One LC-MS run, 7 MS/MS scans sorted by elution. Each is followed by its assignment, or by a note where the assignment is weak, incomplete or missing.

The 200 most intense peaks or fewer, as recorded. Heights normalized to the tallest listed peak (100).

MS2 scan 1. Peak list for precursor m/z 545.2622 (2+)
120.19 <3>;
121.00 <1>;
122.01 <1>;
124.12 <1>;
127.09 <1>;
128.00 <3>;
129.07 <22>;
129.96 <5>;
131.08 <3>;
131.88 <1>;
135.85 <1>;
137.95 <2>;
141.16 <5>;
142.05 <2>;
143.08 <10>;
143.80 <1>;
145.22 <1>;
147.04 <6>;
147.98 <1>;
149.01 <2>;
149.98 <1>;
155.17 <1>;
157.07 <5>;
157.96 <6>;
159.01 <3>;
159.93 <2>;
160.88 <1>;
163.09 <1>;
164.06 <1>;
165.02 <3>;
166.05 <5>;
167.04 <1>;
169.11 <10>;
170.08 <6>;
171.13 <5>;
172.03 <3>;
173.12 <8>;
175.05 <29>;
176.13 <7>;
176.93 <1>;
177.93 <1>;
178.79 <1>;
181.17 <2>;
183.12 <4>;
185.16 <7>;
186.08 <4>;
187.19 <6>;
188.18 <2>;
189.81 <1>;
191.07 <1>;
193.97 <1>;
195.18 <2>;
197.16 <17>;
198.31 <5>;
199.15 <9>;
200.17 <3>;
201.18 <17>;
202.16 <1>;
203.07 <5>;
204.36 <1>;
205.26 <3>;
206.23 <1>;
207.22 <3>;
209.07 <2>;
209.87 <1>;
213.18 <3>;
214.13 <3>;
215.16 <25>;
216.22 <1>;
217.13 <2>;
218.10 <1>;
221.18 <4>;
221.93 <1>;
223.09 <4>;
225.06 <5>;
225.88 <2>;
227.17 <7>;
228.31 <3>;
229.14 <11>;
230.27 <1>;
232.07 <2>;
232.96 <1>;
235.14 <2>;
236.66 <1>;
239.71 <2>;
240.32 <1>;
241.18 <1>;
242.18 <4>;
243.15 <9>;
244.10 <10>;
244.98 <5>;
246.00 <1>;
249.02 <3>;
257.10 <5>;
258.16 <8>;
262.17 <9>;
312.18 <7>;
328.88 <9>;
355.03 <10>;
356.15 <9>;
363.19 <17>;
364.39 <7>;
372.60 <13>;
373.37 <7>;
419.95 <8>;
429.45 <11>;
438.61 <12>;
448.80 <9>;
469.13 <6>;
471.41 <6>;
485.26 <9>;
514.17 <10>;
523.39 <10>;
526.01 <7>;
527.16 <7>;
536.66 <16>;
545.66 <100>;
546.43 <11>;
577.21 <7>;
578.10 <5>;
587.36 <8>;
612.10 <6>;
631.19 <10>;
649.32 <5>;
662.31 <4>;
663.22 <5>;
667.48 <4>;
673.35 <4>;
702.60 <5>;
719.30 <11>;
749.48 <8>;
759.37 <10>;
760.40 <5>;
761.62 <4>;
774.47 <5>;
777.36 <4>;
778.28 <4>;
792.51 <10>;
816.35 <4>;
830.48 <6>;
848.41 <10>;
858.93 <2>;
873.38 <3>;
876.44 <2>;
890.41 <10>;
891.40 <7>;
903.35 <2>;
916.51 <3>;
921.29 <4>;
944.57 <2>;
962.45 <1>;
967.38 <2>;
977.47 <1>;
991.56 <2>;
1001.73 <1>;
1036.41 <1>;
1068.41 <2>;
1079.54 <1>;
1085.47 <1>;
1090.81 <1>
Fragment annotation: none
First choice: unidentified

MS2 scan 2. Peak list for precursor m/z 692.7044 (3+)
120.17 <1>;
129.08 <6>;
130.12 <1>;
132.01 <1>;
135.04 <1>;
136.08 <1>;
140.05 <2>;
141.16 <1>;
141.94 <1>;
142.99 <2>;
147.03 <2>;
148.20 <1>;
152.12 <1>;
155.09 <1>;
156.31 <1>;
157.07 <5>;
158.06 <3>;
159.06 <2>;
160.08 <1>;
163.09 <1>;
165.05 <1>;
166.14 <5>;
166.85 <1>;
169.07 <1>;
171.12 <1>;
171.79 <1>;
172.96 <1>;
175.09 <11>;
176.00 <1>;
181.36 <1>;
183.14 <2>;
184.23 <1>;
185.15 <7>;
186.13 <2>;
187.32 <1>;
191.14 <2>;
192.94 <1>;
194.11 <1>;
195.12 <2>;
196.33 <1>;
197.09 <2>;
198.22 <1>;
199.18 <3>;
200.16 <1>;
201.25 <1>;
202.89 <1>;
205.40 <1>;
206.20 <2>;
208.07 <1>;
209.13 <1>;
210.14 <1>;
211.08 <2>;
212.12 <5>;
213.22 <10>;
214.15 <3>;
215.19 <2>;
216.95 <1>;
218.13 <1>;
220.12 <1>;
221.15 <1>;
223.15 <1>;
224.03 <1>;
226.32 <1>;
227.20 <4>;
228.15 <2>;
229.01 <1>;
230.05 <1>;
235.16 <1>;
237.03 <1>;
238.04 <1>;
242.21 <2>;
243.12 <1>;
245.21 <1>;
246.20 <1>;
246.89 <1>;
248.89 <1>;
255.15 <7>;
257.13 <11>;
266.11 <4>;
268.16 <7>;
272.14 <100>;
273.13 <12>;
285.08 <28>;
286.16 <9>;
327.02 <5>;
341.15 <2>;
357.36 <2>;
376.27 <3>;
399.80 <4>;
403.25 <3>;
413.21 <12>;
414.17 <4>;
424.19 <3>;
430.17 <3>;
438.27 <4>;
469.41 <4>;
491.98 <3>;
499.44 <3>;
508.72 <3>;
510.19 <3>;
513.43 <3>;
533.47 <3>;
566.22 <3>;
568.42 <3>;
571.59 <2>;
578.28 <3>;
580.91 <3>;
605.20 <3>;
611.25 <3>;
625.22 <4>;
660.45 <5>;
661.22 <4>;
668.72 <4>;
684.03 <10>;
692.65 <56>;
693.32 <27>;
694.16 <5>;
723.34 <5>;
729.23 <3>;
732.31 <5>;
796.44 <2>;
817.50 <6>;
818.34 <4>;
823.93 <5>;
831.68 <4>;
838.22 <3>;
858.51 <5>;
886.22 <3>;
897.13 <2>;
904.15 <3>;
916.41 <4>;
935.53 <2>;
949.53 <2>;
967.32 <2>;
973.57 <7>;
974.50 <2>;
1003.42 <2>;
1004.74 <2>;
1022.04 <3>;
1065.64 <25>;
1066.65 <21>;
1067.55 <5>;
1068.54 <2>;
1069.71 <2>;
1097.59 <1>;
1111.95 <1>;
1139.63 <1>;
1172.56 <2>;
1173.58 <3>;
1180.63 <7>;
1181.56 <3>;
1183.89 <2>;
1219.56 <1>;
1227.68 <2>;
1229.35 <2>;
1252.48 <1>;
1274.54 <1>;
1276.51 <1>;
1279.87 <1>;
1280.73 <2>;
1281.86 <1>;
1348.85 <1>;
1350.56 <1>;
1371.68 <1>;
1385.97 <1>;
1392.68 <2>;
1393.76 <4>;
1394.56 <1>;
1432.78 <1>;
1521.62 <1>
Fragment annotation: none
First choice: no confident match

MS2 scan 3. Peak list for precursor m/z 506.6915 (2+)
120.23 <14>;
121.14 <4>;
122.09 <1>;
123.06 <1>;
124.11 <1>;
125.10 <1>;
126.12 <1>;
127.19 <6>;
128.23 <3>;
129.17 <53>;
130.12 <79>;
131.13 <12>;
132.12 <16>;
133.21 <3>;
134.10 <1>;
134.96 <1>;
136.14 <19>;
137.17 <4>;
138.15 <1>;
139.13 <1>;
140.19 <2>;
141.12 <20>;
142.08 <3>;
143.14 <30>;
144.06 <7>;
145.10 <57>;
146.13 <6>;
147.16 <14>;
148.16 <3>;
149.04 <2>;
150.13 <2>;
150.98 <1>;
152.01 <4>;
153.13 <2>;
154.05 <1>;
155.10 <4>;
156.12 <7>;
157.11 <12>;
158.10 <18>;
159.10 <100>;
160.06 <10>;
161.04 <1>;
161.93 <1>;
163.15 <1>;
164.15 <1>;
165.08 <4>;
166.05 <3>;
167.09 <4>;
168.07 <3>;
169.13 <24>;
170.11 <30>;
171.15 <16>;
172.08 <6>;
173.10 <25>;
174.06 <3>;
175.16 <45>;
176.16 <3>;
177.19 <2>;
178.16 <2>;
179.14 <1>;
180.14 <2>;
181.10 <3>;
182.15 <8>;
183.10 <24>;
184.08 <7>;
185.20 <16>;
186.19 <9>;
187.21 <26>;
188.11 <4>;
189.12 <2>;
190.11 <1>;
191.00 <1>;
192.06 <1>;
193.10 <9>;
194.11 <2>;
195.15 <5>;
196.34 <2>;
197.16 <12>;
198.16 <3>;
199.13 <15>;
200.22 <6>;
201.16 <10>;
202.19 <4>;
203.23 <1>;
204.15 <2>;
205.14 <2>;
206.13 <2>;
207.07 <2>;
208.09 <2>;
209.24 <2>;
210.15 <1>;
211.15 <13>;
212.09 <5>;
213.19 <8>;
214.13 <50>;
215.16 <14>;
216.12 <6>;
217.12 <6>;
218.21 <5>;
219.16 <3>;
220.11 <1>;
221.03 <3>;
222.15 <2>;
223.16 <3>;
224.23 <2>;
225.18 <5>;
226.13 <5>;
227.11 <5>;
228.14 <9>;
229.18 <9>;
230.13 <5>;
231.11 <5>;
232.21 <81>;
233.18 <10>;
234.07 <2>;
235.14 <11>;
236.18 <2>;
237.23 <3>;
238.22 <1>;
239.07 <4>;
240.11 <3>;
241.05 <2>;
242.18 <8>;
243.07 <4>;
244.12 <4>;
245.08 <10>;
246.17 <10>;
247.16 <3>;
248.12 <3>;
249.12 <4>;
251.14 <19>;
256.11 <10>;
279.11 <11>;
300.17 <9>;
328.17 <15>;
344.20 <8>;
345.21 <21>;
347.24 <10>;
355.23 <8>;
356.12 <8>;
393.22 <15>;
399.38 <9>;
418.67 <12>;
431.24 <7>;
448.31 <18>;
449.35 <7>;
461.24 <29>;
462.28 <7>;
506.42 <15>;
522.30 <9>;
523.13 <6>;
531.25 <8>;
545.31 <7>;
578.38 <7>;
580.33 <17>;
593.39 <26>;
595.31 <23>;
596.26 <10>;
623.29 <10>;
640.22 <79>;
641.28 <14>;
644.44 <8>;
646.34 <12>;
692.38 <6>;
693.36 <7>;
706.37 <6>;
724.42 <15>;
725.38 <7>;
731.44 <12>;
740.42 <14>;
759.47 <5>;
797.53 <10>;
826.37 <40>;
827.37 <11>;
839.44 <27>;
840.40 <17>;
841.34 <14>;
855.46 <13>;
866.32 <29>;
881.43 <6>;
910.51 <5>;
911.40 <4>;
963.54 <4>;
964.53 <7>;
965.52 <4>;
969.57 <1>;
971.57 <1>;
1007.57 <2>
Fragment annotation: none
First choice: not identified

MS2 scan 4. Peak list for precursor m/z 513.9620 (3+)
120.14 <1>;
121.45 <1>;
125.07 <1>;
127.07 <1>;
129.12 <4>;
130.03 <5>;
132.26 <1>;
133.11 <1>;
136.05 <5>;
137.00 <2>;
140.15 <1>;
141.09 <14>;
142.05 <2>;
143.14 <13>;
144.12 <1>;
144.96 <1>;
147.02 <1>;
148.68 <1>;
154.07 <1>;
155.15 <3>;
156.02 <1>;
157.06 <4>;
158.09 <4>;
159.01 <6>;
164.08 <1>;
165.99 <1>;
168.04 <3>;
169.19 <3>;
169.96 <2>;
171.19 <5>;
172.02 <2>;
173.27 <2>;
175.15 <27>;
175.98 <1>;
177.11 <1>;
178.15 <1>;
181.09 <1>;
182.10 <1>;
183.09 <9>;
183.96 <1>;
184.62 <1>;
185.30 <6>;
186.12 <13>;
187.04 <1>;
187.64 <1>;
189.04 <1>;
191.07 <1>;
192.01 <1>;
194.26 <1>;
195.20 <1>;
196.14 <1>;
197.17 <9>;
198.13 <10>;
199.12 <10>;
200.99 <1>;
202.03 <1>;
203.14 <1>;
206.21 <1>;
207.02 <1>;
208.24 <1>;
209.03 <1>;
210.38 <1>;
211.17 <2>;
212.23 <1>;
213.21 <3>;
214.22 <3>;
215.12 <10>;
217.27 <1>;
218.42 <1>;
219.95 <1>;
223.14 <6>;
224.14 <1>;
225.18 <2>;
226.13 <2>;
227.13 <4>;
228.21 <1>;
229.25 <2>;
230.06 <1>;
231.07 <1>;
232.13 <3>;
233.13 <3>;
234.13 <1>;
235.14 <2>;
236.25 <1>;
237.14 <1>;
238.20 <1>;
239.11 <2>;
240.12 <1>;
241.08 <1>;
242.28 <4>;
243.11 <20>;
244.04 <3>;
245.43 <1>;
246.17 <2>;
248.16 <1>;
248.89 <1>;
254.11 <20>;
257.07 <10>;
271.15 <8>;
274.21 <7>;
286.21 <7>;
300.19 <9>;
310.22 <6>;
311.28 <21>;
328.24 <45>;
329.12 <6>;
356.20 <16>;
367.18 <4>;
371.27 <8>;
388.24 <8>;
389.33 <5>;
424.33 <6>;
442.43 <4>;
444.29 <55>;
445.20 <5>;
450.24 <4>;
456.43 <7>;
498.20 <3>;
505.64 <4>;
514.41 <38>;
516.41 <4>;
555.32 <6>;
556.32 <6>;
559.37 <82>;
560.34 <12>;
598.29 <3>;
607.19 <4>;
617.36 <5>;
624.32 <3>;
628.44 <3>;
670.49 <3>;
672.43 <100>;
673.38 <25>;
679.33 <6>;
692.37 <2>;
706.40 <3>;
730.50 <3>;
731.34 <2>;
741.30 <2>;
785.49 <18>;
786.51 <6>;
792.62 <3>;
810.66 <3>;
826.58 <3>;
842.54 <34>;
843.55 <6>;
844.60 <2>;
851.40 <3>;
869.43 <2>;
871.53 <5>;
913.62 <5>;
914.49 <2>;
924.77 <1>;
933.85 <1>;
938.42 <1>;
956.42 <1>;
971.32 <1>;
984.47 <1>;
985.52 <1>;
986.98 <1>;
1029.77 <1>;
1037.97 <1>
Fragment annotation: y1 (175.15); y2 (246.17); y4 (388.24); y5 (516.41); y6 (617.36); y7 (730.50); y12+++ (444.29); b2 (211.17); b5 (624.32); y3-NH3 (300.19); a2 (183.09); b3-H2O or b6++ (356.20); imm(Y) (136.05); y7 isotope (731.34)
First choice: LPYHLSVLTQAAAR, 75%; else something unlisted, 25%

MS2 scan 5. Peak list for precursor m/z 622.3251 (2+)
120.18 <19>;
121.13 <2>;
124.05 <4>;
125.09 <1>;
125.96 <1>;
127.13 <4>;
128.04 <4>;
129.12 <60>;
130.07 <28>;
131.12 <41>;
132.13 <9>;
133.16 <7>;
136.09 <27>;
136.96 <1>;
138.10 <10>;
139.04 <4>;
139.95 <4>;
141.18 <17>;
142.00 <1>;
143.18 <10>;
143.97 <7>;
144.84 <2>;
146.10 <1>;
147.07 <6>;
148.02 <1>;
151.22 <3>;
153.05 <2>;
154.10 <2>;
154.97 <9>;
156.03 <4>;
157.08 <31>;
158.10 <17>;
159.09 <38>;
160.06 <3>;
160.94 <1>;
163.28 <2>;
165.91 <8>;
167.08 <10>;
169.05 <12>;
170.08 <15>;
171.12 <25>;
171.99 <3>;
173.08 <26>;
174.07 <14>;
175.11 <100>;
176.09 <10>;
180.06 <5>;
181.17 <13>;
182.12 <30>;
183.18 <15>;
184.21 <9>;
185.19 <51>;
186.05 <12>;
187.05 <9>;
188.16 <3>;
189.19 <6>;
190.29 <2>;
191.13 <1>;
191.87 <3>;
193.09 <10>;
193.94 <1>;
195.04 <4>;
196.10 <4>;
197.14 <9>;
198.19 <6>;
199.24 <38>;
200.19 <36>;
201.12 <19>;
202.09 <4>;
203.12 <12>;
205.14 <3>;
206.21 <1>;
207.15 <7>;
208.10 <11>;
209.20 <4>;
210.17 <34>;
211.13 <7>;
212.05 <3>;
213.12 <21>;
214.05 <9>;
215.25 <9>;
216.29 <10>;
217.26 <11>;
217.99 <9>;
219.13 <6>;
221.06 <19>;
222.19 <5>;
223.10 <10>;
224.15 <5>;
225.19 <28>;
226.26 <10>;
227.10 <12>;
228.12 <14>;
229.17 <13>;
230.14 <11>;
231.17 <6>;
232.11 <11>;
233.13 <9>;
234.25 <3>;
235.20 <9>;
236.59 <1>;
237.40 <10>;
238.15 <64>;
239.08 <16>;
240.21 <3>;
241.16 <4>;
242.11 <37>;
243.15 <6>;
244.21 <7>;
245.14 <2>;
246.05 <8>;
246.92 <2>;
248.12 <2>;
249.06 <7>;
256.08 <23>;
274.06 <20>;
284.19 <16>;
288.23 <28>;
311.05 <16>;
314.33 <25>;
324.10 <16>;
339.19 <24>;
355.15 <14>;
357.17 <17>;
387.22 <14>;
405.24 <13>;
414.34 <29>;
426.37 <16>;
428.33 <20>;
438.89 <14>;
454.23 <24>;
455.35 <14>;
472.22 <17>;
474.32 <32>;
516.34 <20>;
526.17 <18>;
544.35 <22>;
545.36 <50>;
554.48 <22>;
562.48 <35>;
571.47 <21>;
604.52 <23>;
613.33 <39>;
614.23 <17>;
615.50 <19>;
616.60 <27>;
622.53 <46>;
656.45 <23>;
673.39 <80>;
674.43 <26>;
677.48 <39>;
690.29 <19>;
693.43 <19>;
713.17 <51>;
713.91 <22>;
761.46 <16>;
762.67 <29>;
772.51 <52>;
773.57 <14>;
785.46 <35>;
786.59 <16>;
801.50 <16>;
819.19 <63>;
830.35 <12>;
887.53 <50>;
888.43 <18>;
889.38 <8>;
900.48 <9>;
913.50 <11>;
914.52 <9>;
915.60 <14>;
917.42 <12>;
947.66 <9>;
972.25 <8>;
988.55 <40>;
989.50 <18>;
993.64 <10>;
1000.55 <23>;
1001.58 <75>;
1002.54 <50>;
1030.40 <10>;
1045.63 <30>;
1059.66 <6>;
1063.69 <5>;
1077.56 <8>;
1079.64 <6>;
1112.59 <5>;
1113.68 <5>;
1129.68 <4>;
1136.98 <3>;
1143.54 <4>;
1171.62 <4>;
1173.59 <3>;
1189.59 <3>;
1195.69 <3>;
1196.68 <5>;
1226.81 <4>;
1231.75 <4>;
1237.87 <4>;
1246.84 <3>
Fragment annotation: y1 (175.11); y6 (690.29); y7 (819.19); y1-H2O (157.08); b2-H2O (169.05); a2 (159.09); y2 or b3 (288.23); precursor-H2O++ (613.33); imm(F) (120.18)
First choice: DATHELAAFLR, 35%; else something unlisted, 65%

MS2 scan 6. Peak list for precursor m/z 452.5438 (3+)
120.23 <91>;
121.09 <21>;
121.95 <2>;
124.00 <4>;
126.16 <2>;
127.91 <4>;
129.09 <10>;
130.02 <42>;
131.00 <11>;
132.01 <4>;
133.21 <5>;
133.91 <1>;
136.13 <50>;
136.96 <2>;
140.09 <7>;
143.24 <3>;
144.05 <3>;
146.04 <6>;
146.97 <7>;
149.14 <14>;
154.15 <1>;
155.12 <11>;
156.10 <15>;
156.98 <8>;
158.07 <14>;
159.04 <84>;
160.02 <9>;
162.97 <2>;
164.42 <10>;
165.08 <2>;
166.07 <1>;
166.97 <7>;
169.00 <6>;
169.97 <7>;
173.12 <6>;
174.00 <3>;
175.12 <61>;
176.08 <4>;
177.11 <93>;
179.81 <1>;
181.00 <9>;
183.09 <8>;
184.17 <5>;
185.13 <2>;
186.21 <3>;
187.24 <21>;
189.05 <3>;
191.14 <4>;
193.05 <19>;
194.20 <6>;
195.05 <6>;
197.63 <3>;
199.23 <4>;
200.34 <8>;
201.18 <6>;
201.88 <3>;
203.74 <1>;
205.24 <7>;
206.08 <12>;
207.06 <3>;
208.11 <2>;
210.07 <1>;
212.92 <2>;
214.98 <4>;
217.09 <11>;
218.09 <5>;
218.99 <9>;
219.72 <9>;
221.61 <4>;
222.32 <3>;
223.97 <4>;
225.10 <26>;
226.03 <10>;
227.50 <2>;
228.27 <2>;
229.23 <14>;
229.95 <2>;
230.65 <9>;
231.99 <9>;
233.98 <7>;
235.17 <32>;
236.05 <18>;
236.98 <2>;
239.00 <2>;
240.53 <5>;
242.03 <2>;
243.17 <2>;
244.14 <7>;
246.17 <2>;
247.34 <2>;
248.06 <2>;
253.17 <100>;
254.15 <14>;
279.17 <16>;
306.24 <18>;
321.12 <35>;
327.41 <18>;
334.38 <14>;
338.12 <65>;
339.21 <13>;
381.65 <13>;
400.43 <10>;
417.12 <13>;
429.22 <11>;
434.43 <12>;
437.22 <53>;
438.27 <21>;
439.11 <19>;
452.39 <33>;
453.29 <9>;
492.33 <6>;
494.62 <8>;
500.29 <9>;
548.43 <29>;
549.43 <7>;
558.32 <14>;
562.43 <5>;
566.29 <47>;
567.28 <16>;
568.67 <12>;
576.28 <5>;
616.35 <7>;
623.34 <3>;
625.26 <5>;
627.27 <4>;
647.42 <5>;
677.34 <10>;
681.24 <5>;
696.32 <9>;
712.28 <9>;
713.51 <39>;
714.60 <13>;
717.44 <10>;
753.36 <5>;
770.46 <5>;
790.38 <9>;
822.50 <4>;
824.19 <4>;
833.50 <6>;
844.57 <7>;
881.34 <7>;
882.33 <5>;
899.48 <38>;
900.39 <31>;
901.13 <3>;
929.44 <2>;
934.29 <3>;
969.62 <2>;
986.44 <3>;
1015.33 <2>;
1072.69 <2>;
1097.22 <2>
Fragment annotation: y1 (175.12); y2 (338.12); y3 (437.22); y4 (566.29); y5 (713.51); y6 (899.48); y8++ (576.28); b4++ (229.23); b6 (790.38); y1-NH3 (158.07); y2-NH3 (321.12); y5-NH3 (696.32); b5-H2O (625.26); a2 (177.11); a4 (429.22); imm(F) (120.23); imm(Y) (136.13); imm(W) (159.04); y3 isotope (438.27); y4 isotope (567.28); y5 isotope (714.60)
First choice: GFDHWFEVYR, 90%
Theoretical neutral mass: 1354.6095 Da; Precursor error: +0.1 ppm

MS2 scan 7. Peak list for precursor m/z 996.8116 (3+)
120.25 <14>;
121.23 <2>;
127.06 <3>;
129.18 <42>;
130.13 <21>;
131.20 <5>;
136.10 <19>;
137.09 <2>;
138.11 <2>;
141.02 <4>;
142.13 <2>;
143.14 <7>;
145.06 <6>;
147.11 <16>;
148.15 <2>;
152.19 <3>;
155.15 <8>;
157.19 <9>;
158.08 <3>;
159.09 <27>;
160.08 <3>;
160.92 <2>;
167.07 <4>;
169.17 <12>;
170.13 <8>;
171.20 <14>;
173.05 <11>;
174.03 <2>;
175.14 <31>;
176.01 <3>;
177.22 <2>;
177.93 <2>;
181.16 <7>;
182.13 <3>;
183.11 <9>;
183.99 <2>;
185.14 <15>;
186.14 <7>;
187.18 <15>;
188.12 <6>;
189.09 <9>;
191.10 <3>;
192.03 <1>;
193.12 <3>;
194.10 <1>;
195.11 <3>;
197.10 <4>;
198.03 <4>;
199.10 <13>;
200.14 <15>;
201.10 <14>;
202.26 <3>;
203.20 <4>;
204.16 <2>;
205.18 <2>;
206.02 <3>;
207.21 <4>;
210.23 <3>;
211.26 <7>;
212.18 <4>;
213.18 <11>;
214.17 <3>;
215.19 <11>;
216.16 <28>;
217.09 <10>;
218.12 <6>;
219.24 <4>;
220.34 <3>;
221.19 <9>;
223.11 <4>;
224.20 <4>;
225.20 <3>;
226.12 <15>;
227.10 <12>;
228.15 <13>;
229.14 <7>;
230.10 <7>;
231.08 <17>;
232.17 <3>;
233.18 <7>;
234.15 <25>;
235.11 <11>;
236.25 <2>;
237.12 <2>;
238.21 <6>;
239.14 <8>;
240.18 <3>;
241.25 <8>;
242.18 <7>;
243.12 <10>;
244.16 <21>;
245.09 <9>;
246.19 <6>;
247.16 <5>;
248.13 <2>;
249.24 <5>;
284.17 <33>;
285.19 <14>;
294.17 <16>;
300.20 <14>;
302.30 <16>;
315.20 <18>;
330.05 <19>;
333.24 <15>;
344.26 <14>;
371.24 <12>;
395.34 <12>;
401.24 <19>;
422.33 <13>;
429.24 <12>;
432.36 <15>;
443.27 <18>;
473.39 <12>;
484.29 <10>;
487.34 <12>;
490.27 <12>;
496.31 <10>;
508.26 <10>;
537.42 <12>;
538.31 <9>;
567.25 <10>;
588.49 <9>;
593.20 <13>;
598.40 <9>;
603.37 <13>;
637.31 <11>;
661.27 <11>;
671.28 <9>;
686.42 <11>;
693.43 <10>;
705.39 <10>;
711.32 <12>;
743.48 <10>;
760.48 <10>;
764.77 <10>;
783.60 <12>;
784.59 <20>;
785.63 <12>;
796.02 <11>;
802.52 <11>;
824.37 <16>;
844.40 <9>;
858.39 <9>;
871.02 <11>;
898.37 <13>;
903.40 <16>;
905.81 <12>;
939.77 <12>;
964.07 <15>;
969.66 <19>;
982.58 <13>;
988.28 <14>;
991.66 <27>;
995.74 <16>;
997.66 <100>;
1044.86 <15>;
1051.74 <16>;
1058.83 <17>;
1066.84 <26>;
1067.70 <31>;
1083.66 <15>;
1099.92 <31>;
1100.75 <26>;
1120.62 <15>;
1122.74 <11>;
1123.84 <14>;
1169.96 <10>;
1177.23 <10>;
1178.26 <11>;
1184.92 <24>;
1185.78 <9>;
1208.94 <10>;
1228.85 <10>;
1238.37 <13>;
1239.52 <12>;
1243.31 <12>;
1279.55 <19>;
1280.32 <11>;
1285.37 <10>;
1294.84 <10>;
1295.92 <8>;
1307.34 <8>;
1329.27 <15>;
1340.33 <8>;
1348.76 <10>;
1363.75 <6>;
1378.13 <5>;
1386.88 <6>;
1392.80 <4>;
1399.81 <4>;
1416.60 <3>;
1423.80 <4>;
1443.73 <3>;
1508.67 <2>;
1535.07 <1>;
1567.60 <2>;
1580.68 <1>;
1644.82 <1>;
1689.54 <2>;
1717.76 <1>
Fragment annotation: none
First choice: unidentified

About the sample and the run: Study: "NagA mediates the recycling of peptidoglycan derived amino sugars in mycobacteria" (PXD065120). The sample was obtained from Mycolicibacterium smegmatis. The sample: material: whole cells; medium: Middlebrook 7H9; time: mid-exponential phase (OD600 0.8); genotype: wild type. The proteins underwent trypsin digestion. What were the spectra measured on? Orbitrap Fusion. Low-resolution MS/MS; allow 0.5 m/z on fragment masses.